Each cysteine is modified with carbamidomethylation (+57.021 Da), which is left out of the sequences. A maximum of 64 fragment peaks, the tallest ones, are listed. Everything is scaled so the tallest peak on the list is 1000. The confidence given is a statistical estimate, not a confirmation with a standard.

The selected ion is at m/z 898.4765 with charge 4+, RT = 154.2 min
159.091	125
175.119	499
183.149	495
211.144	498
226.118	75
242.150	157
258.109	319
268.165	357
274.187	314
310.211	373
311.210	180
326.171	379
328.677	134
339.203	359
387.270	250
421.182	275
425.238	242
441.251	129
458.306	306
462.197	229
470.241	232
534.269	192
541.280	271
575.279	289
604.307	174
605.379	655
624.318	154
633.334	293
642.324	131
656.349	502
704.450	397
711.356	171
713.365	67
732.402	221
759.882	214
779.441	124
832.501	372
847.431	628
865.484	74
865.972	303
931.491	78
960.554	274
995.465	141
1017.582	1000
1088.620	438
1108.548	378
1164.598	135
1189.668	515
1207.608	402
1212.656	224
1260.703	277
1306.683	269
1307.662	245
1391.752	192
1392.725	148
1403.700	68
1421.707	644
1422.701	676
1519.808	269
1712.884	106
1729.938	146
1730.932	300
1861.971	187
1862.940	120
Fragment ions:
175.12: y1
274.19: y2
387.27: y3
458.31: y4
605.38: y5
704.45: y6
832.50: y7
960.55: y8
1017.58: y9
1088.62: y10
1189.67: y11
1260.70: y12
1391.75: y13
1519.81: y15
1729.94: y17
865.48: y17^2
258.11: b3
462.20: b5
575.28: b6
995.47: b10
1108.55: b11
1207.61: b12
604.31: b12^2
1306.68: b13
1421.71: b14
711.36: b14^2
759.88: b15^2
1730.93: b17
865.97: b17^2
1861.97: b18
931.49: b18^2
1403.70: b14-H2O
1712.88: b17-H2O
183.15: IP-CO internal
211.14: IP internal
242.15: IGA internal
268.17: GIP internal
310.21: PLV internal
326.17: DPL internal
339.20: GIPA internal
421.18: PAHD internal
425.24: VDPL internal
441.25: PLVM internal
470.24: PIGAM internal
534.27: PAHDI internal
541.28: PIGAMA internal
633.33: PAHDIV internal
1422.70: b14 isotope
Possible identities: {"AADFGIPAHDIVVDPLVMPIGAMATAGQQVFALVR": "99%"}
Theoretical neutral mass: 3589.8789 Da
Precursor mass error: -0.6 ppm
Share of listed intensity explained: 83%
Bonds covered: 25 of 34
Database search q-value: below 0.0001
Protein: Pterin-binding enzyme domain protein (SPO1863, Q5LSA5)
Measured neutral mass: 3589.877 Da
Order not fixed by the main ion series: A1-D3, F4-G5, P7-D10, L16-V17, P19-I20, G21-A22

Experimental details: Species in the dataset: Alteromonas macleodii and Ruegeria pomeroyi DSS-3. Proteins were proteolysed with trypsin. The peptides were measured on Orbitrap Fusion.